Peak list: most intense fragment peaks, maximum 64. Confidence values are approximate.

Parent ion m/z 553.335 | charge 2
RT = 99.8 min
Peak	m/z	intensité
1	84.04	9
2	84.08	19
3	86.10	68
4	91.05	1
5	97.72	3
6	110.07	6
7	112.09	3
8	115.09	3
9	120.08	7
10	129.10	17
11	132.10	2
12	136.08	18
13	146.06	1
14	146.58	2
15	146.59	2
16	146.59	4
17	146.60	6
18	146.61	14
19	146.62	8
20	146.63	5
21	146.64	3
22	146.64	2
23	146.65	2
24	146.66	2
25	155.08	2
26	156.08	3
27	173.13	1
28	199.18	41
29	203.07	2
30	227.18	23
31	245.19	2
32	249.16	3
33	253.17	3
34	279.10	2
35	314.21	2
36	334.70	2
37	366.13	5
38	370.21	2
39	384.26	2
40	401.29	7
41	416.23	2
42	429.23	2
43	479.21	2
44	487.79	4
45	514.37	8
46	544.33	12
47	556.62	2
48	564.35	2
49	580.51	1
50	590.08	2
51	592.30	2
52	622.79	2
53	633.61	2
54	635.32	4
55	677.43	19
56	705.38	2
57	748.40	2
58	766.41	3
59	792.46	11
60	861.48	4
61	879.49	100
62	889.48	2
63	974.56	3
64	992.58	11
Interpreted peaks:
| m/z | ion |
|---|---|
| 132.10 | y1 |
| 245.19 | y2 |
| 401.29 | y3 |
| 514.37 | y4 |
| 677.43 | y5 |
| 792.46 | y6 |
| 879.49 | y7 |
| 992.58 | y8 |
| 227.18 | b2 |
| 314.21 | b3 |
| 429.23 | b4 |
| 592.30 | b5 |
| 705.38 | b6 |
| 861.48 | b7 |
| 974.56 | b8 |
| 487.79 | b8++ |
| 384.26 | y3-NH3 |
| 199.18 | a2 |
| 544.33 | precursor-H2O++ |
| 203.07 | int SD |
| 279.10 | int DY |
| 366.13 | int SDY |
| 479.21 | int LSDY |
| 86.10 | immonium L/I |
| 112.09 | immonium R-NH3 |
| 136.08 | immonium Y |
Leading candidate: LLSDYIRLI (low) / LLSDYIRLL (low)
These differ only by I and L, which have the same mass.

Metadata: The biological source of the sample is Homo sapiens. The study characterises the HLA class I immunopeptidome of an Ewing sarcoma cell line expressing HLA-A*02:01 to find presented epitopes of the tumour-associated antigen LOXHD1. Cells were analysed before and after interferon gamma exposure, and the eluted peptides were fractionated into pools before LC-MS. The sample: run type: fraction series; strain: SK-N-MC expressing HLA-A*02:01; material: cells; health: Ewing sarcoma; treatment: interferon gamma; dose: 100 IU/mL; time: 24 h; extract: HLA class I peptides (bb7.2 immunoprecipitation); fraction: 10. The experiment did not involve protease digestion of the sample. Run on Orbitrap Fusion, fragmented with HCD.